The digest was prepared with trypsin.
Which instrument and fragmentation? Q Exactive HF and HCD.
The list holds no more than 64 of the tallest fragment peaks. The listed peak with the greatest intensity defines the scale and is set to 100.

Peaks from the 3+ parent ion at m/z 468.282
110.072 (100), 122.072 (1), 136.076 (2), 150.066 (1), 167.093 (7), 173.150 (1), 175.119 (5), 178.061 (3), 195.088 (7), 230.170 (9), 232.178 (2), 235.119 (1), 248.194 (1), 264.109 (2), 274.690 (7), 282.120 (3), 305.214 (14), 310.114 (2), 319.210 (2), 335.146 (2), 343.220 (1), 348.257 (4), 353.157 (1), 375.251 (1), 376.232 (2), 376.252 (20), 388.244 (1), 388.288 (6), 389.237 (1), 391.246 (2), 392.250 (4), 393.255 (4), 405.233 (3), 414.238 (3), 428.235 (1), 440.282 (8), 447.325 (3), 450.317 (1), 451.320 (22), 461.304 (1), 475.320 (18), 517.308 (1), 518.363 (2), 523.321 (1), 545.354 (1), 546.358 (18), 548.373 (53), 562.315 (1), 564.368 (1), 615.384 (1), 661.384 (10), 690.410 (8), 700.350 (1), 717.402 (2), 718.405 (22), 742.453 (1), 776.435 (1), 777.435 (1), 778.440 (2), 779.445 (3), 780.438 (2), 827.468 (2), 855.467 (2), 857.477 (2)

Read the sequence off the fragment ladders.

Precursor (3+) at m/z 468.282: neutral mass 1401.824 Da.

y-ion ladder, read starting at the C-terminus, from H2O plus a proton (19.018):
y1 451.320: +432.302 = K(+304.21)
y2 548.373: +97.053 = P
y4 742.453: +194.080 = a gap, perhaps G + H
y5 857.477: +115.024 = maybe D
Last y -> MH+ (whole peptide): 545.35 = a gap, perhaps L/I + Q, after taking off the terminal +304.21

Starting from a proton (1.007), the b series reads from the N-terminus:
b1 376.252: +375.245 = A with the terminal +304.21
b2 475.320: +99.068 = V
b3 546.358: +71.038 = A
b4 661.384: +115.026 = maybe D
b5 718.405: +57.021 = G
b6 855.467: +137.062 = H
From the end of the b ladder to the whole peptide (MH+, less water): 529.35 = a gap, perhaps K(+304.21) + P

Combined: (tmtpro)-AVA[115.026]GHPK(tmtpro). These steps give only the mass of each gap.

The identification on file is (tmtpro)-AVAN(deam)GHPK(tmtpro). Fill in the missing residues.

N(deam) accounts for the 115.026 gap (calc. 115.027).
Its calculated mass is 1401.823 Da, and the precursor gives 1401.824.

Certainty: near certain, 99%
Peak identities: imm H = 110.072, int(GH-CO) = 167.093, int(GH) = 195.088, int(HP) = 235.119, y2^2+ = 274.690, whole tag = 305.214, int(N(deam)GH) = 310.114, y3^2+ = 343.220, a1 = 348.257, b1 = 376.252, b6^2+ = 428.235, a2 = 447.325, y1 = 451.320, b2 = 475.320, a3 = 518.363, b3 = 546.358, y2 = 548.373, b4 = 661.384, a5 = 690.410, b5 = 718.405, y4 = 742.453, a6 = 827.468, b6 = 855.467, y5 = 857.477